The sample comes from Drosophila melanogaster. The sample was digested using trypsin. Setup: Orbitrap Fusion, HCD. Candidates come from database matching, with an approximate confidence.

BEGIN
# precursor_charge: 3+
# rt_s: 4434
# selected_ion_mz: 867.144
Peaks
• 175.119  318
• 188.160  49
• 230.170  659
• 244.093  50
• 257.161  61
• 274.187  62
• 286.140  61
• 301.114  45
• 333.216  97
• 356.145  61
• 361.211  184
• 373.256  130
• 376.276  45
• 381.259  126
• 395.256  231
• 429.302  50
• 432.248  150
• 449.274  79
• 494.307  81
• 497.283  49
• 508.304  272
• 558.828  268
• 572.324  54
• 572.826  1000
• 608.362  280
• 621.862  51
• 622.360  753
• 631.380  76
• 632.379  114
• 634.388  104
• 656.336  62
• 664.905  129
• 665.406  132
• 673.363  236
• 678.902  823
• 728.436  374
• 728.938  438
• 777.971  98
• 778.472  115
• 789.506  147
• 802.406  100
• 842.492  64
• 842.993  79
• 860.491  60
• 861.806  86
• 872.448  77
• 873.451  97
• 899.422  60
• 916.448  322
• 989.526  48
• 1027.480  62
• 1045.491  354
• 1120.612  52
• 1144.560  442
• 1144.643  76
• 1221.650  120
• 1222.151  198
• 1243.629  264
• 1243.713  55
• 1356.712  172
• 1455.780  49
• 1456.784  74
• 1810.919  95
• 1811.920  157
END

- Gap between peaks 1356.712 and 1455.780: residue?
  With a residue mass of 99.068, valine (V) matches the gap of 99.068.

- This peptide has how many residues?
  Length: 19 residues.

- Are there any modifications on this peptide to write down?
  Yes, specifically a TMT 6/10/11-plex tag on the N-terminus and a TMT 6/10/11-plex tag on K3.

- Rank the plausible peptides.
  [TMT6plex]-MAK[TMT6plex]PEEVLVVENENGEVVR [high]

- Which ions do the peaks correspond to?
  175.119	y1
274.187	y2
373.256	y3
673.363	y6
802.406	y7
916.448	y8
1045.491	y9
1144.560	y10
1243.629	y11
1356.712	y12
1455.780	y13
1810.919	y16
361.211	b1
432.248	b2
789.506	b3
395.256	b3++
508.304	b5++
1144.643	b6
572.826	b6++
1243.713	b7
622.360	b7++
678.902	b8++
728.436	b9++
777.971	b10++
842.492	b11++
257.161	y2-NH3
656.336	y6-NH3
899.422	y8-NH3
1027.480	y9-H2O
333.216	a1
244.093	EN internal
286.140	GEV internal
301.114	ENG internal
356.145	PEE internal
429.302	AK[TMT6plex] internal
230.170	tag ion
728.938	b9++ 13C
778.472	b10++ 13C
842.993	b11++ 13C
1456.784	y13 13C
1811.920	y16 13C